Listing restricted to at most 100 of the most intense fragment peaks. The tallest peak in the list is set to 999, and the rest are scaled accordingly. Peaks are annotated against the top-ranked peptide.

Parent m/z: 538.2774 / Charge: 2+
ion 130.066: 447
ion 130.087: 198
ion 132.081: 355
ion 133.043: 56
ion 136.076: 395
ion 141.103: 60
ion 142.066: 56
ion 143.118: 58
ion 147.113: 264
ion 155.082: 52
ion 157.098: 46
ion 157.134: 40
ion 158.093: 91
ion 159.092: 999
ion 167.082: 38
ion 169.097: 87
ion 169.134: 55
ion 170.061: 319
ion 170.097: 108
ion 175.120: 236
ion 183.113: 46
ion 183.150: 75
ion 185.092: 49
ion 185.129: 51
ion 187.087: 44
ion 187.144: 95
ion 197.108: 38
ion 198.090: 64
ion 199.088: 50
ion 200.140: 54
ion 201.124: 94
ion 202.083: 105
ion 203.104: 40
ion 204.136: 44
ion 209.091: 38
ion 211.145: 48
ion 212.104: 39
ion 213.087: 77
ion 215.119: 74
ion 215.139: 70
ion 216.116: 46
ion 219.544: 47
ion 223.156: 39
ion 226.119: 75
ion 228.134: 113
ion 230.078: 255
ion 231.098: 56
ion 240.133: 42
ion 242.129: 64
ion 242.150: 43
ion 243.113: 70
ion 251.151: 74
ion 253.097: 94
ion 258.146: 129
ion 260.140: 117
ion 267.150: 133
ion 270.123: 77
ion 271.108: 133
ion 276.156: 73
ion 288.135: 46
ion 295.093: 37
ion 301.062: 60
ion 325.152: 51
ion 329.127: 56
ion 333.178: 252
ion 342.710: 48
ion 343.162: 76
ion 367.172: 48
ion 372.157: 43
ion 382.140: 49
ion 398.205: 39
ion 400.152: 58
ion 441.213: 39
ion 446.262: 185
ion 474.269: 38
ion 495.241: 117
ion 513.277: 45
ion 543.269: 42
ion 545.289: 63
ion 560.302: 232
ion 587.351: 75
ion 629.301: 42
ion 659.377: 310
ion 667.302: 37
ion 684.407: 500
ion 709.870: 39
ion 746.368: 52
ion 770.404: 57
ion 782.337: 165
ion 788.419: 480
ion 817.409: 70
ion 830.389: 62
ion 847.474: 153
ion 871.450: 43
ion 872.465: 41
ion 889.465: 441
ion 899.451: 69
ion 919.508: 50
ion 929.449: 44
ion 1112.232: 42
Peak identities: 130.087 y1-NH3, 147.113 y1, 159.092 Imm-W, 215.119 y4-NH3++, 258.146 y2-H2O, 260.140 a2, 270.123 b2-H2O, 276.156 y2, 288.135 b2, 325.152 int(EVN-H2O), 333.178 y3, 343.162 int(EVN), 446.262 y4, 560.302 y5, 659.377 y6, 770.404 y7-H2O, 788.419 y7, 871.450 y8-H2O, 889.465 y8
Possible identities:
#1 WTEVNLGEK (confident, 99%)
Modifications: none | Elemental formula: C48H74N12O16 | Calculated mass: 1074.5346 Da | Precursor mass error: +5.3 ppm | Cleavages seen: 8 of 8 | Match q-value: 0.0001 | From protein: Immunoglobulin superfamily member 10 (Igsf10, Q3V1M1) | Location: 1921-1929 | Species: Mus musculus | Observed mass: 1074.540 Da | Residues whose order the peaks leave open: none

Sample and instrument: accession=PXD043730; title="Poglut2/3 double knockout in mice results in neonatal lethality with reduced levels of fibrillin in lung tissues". The sample material stems from Mus musculus. Protease: trypsin. Mass spectrometer Q Exactive, fragmentation HCD.